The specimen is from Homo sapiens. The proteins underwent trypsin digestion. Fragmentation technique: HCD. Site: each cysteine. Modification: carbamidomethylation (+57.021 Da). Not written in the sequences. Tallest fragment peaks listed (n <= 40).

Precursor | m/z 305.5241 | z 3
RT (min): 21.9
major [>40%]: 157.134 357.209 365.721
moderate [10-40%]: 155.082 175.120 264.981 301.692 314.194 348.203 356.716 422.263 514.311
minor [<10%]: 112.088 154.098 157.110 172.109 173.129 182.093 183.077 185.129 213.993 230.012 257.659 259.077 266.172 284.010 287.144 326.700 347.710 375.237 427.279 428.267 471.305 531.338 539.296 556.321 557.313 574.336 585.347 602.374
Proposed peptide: AIQASIRR, 99%
Elemental formula: C38H71N15O11 | Error: +5.2 ppm | Species: Homo sapiens
What each peak is: y1+ 175.120; y4+ 531.338; y4++ 266.172; y5+ 602.374; y5++ 301.692; y6++ 365.721; y7++ 422.263; b2+ 185.129; y1-H2O+ 157.110; y2-NH3+ 314.194; y3-NH3+ 427.279; y4-NH3+ 514.311; y4-NH3++ 257.659; y5-NH3+ 585.347; y6-H2O++ 356.716; y6-NH3++ 357.209; a2+ 157.134; int. ASIR 428.267; imm(R-NH3) 112.088